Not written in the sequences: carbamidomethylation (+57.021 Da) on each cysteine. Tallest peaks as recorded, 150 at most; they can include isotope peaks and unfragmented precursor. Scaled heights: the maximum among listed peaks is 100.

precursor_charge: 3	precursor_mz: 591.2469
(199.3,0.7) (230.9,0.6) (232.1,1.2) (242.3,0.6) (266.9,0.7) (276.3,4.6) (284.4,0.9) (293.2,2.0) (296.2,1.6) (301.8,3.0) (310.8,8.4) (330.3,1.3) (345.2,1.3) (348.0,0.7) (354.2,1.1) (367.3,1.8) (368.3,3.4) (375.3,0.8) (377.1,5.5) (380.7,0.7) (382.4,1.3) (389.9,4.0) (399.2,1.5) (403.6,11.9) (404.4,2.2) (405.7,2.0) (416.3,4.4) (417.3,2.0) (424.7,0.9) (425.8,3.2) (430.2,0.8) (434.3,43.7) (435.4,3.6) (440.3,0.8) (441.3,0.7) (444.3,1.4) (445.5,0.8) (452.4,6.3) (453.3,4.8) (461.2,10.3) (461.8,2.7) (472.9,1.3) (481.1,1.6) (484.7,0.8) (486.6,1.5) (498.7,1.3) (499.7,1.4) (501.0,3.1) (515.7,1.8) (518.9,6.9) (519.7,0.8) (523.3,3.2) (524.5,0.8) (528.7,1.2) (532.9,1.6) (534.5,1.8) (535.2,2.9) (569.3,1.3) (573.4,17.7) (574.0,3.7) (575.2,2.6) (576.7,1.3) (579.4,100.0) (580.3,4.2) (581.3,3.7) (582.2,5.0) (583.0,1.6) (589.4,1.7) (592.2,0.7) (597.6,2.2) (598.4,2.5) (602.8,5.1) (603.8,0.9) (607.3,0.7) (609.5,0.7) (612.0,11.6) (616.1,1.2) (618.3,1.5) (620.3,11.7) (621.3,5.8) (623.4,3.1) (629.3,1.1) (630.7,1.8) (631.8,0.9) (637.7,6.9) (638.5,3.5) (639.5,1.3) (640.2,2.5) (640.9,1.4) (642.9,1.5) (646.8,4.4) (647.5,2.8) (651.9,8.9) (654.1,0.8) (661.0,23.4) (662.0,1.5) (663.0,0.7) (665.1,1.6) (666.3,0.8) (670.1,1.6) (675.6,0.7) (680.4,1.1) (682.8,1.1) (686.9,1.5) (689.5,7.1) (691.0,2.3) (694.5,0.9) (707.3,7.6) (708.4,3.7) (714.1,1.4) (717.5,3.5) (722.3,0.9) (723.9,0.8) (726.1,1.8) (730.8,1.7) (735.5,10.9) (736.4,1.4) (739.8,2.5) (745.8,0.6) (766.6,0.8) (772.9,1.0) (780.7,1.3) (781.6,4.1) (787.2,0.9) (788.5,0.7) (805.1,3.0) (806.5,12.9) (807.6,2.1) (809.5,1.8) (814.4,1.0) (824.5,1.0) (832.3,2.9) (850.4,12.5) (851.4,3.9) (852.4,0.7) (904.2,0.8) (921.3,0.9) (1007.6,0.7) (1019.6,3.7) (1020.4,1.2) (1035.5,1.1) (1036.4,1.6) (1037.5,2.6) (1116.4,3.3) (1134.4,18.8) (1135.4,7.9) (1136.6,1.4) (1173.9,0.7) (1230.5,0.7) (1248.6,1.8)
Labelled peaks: 276.3 = y2, 310.8 = y5^2+, 403.6 = b7-NH3^2+ or b7-H2O^2+, 416.3 = y4-H2O, 425.8 = y7^2+, 434.3 = y4, 435.4 = y4 iso1, 461.8 = b8^2+, 518.9 = y9^2+, 523.3 = b5-H3PO4, 524.5 = b5-H3PO4 iso1, 612.0 = y11^2+, 620.3 = y5, 661.0 = b11-H2O^2+, 717.5 = y6-H2O, 735.5 = y6, 850.4 = y7, 851.4 = y7 iso1, 1037.5 = b9, 1134.4 = b10-H2O
ID: EPS(ph)RADSVDDWGTTR (0.90) / EPSRADS(ph)VDDWGTTR (0.10)
The doubt is over which residue is modified.
Mods: phosphorylation on S3 | Mass error: -1.2 ppm | Share of listed intensity explained: 33% | Backbone bonds with an ion: 7 of 14 | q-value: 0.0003

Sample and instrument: Recorded for this sample: organism: Chlamydomonas reinhardtii; material: cells; genotype: tar1-1 mutant; medium: photoautotrophic, nitrogen-deficient, air with 5% CO2. enzyme=trypsin. Acquisition instrument: LTQ Orbitrap. Fragment tolerance: 0.5 m/z.